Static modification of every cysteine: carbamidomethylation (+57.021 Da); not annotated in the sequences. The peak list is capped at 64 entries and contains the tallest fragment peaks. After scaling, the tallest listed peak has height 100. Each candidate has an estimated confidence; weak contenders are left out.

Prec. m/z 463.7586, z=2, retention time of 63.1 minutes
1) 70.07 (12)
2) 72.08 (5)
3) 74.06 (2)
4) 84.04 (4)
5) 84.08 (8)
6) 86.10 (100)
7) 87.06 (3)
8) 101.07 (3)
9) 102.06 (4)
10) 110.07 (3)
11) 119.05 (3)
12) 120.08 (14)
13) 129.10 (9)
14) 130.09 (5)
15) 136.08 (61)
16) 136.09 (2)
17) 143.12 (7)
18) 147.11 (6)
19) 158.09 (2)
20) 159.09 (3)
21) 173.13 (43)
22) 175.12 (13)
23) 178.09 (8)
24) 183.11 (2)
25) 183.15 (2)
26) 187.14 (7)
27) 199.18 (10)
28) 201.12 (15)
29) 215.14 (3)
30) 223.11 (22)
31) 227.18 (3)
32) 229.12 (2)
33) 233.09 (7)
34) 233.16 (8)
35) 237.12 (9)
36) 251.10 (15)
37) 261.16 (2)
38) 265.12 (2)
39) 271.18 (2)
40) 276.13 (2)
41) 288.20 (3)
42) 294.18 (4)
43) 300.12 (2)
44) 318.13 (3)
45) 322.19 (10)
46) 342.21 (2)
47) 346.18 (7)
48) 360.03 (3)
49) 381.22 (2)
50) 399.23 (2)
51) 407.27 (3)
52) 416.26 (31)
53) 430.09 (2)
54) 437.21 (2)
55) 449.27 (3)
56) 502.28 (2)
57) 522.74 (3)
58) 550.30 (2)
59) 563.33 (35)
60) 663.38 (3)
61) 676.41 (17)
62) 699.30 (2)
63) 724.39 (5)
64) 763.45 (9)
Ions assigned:
  175.12 y1
  288.20 y2
  416.26 y4
  563.33 y5
  676.41 y6
  763.45 y7
  251.10 b2
  158.09 y1-NH3
  271.18 y2-NH3
  399.23 y4-NH3
  233.09 b2-H2O
  346.18 b3-H2O
  223.11 a2
  173.13 SL-CO internal
  183.11 SL-H2O internal
  201.12 SL internal
  233.16 LF-CO internal
  261.16 LF internal
  276.13 FGA internal
  86.10 immonium L/I
  120.08 immonium F
  136.08 immonium Y
Proposed peptides:
* YSLFGALR, probability 99%
Mods: none; Calculated monoisotopic mass: 925.5022 Da; Matched intensity: 70%; Observed mass: 925.503 Da; Residues the ladder does not order: G5-A6

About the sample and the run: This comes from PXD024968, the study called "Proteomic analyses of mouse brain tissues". Taxon: Mus musculus. Proteins were proteolysed with trypsin. MS/MS on Q Exactive HF, fragmentation by HCD.